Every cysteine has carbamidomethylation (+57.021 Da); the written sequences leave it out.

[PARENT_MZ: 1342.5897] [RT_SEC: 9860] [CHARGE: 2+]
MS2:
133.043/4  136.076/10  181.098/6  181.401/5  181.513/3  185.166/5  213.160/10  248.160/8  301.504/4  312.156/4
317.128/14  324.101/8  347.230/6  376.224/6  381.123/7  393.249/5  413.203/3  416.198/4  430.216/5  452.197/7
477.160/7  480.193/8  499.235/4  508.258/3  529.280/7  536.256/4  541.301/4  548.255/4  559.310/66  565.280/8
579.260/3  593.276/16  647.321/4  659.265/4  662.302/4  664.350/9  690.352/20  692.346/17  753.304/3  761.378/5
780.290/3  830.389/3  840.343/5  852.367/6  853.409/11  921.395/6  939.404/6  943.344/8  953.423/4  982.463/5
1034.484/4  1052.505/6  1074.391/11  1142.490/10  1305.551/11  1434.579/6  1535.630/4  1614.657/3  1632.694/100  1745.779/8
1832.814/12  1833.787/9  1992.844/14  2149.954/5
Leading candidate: VLYCGVCSLPTEYCEYMPDVTK (high, 99%)
PTMs: only the fixed ones | Monoisotopic mass: 2683.1678 Da | Precursor error: -1.1 ppm | Share of listed intensity explained: 78% | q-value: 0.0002 | Protein: Density-regulated protein (DENR, Q5ZJ39) | Organism: Gallus gallus | Order not fixed by the main ion series: V1-L2, P18-D19, T21-K22
Annotation: immonium C(cam) at 133.043; immonium Y at 136.076; a2 at 185.166; b2 at 213.160; y2 at 248.160; PDV internal at 312.156; CGV internal at 317.128; YC internal at 324.101; y3 at 347.230; b3 at 376.224; YCG internal at 381.123; PDVT internal at 413.203; CGVC internal at 477.160; YCGV internal at 480.193; a4 at 508.258; b4 at 536.256; y5-18 at 541.301; y5 at 559.310; a5 at 565.280; b5 at 593.276; a6 at 664.350; y6 at 690.352; b6 at 692.346; PTEYCE internal at 780.290; b7 at 852.367; y7 at 853.409; b8-18 at 921.395; b8 at 939.404; y8 at 982.463; b9-18 at 1034.484; b9 at 1052.505; y9 at 1142.490; y10 at 1305.551; y11 at 1434.579; y12 at 1535.630; y13 at 1632.694; y14 at 1745.779; y15 at 1832.814; y16 at 1992.844

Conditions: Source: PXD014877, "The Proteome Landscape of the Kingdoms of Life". Sample conditions: organism: Gallus gallus; fraction: high-pH fraction 7. The protease here was trypsin. The instrument was Q Exactive, and the fragmentation method was HCD.